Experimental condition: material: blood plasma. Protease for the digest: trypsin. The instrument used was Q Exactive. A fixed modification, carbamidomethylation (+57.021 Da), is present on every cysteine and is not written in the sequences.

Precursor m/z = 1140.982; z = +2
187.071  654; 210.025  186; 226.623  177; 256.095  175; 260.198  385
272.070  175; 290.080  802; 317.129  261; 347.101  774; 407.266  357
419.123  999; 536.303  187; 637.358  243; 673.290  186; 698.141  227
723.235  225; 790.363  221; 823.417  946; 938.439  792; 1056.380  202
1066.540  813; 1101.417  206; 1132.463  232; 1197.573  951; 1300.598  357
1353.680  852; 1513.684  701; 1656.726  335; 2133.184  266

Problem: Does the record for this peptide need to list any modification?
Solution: No modification to report.

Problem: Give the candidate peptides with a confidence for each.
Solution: GECEEYCGVMKDGETEFLK (99%)

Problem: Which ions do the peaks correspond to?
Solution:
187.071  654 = b2; 210.025  186 = ?; 226.623  177 = ?; 256.095  175 = ?; 260.198  385 = y2
272.070  175 = int. EC-H2O; 290.080  802 = int. EC; 317.129  261 = int. CGV; 347.101  774 = b3; 407.266  357 = y3
419.123  999 = int. ECE; 536.303  187 = y4; 637.358  243 = y5; 673.290  186 = ?; 698.141  227 = ?
723.235  225 = ?; 790.363  221 = ?; 823.417  946 = y7; 938.439  792 = y8; 1056.380  202 = ?
1066.540  813 = y9; 1101.417  206 = ?; 1132.463  232 = prec-NH3 2+; 1197.573  951 = y10; 1300.598  357 = ?
1353.680  852 = y12; 1513.684  701 = y13; 1656.726  335 = ?; 2133.184  266 = ?

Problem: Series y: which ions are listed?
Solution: y2, y3, y4, y5, y7, y8, y9, y10, y12 and y13.

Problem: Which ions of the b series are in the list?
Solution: b2 and b3.